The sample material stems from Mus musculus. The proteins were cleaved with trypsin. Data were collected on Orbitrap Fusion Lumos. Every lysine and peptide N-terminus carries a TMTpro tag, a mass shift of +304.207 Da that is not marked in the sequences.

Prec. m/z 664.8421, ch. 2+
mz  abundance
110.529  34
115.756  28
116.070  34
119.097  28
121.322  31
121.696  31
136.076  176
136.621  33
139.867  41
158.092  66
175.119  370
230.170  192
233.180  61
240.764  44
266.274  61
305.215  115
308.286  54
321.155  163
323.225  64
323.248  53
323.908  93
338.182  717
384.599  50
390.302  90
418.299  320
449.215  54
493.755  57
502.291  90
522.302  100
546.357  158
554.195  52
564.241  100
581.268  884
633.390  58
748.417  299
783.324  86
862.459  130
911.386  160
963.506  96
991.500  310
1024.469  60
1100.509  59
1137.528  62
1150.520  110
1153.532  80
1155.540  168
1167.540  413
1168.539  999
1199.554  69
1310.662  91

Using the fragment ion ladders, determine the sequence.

Neutral mass 1327.670 Da (precursor m/z 664.8421, 2+).

y-ion ladder, read starting at the C-terminus, from H2O plus a proton (19.018):
y1 175.119: +156.101 = R
y2 338.182: +163.063 = Y
y4 581.268: +243.086 = a mass that would fit D + Q, or E + N, or G + W
y6 783.324: +202.056 = a mass that would fit D + S
y7 911.386: +128.062 = Q
The gap from the last y ion to the whole peptide (MH+) is 417.29, which corresponds to L/I with the terminal +304.21

b series read N-terminus first; origin at a proton (1.007):
b1 418.299: +417.292 = L/I with the terminal +304.21
b2 546.357: +128.058 = Q
b3 633.390: +87.033 = S
b4 748.417: +115.027 = D
b5 862.459: +114.042 = N
b6 991.500: +129.041 = E
From the last b ion to the whole peptide (MH+ - H2O): 319.17 = a mass that would fit R + Y

The match is LQSDNEYR (calculated mass 1327.669 Da). These steps cannot tell L from I.

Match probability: 99%
Labelled peaks: 175.119 is y1, 338.182 is y2, 581.268 is y4, 783.324 is y6, 911.386 is y7, 418.299 is b1, 546.357 is b2, 633.390 is b3, 748.417 is b4, 862.459 is b5, 991.500 is b6, 158.092 is y1-17, 321.155 is y2-17, 449.215 is y3-18, 564.241 is y4-17, 1137.528 is b7-17, 390.302 is a1, 963.506 is a6, 136.076 is Imm-Y, 305.215 is whole tag